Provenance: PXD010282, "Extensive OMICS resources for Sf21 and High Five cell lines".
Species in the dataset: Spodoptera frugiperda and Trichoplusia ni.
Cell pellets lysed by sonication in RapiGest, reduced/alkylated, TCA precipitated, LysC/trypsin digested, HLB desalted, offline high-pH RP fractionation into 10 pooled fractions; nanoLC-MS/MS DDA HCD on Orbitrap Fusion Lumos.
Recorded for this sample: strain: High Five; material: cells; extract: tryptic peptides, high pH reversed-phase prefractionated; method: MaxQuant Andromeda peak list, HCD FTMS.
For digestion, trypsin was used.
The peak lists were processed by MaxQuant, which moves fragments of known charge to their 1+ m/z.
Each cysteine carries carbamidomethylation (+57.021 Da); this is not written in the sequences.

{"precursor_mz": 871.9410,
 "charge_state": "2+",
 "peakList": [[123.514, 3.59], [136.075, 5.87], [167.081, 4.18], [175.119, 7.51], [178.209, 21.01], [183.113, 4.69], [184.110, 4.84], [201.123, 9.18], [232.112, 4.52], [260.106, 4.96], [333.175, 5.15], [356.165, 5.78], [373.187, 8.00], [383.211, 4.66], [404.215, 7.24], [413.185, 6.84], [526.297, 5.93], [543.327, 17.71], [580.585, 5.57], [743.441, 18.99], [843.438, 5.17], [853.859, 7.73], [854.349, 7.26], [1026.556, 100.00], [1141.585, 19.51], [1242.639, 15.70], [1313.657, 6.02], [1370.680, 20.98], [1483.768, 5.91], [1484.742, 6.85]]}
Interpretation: QMLGATN[Deamidated]PADSLPGTIR (almost certain)
Elemental formula: C73H123N21O26S | Calculated mass: 1741.8669 Da | Error: +0.3 ppm | Matched intensity: 75% | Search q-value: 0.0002
Fragment annotation: 175.12 (y(1)), 183.11 (int(SL-H2O)), 201.12 (int(SL)), 232.11 (a(2)), 260.11 (b(2)), 356.17 (b(3)-NH3), 373.19 (b(3)), 413.19 (b(4)-NH3), 526.30 (y(5)-NH3), 543.33 (y(5)), 743.44 (y(7)), 1026.56 (y(10)), 1141.59 (y(11)), 1242.64 (y(12)), 1313.66 (y(13)), 1370.68 (y(14)), 1483.77 (y(15))